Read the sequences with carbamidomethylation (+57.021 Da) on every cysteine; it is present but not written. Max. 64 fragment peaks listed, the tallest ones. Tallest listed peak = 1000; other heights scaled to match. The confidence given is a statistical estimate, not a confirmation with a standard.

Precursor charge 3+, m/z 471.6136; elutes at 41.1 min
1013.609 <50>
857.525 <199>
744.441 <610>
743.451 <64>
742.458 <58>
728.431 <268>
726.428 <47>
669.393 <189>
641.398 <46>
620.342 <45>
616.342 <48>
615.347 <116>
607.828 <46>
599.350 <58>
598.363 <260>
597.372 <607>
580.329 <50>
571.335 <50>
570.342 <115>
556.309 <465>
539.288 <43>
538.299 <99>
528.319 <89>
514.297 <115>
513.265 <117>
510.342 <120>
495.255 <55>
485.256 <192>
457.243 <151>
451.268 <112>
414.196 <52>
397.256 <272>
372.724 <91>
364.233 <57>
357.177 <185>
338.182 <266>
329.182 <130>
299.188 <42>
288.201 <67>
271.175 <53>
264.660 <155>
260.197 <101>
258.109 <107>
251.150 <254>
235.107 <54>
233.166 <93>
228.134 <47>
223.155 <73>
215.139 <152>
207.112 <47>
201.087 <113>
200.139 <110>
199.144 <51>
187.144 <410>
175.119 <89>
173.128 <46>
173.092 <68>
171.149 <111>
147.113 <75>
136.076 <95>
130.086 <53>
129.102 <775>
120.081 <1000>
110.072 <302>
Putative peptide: AKAEGVLFSLHLK
Match confidence: almost certain
PTMs: none
Precursor error: +0.2 ppm
Intensity explained: 69%
Bonds covered: 11 of 12
Peak identities: 120.081 (imm F), 129.102 (y1-H2O), 744.441 (y6), 597.372 (y5), 556.309 (b6), 110.072 (imm H), 397.256 (y3), 338.182 (int. SLH), 251.150 (int. LH), 857.525 (y7), 669.393 (b7), 357.177 (int. AEGV), 457.243 (b5), 329.182 (int. KAE), 510.342 (y4), 201.087 (int. AE), 451.268 (int. SLHL), 200.139 (b2), 258.109 (int. AEG), 260.197 (y2), 538.299 (b6-H2O), 372.724 (y6++), 147.113 (y1), 223.155 (int. LH-CO), 173.092 (int. AE-CO), 364.233 (int. LHL), 235.107 (int. FS), 130.086 (y1-NH3), 271.175 (b3), 1013.609 (y9), 207.112 (int. FS-CO), 726.428 (y6-H2O), 641.398 (a7), 539.288 (b6-NH3), 299.188 (y5++)

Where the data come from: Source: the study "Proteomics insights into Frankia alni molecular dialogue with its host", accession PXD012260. Source organism: Frankia alni ACN14a. The sample was digested using trypsin. Acquisition instrument: Q Exactive.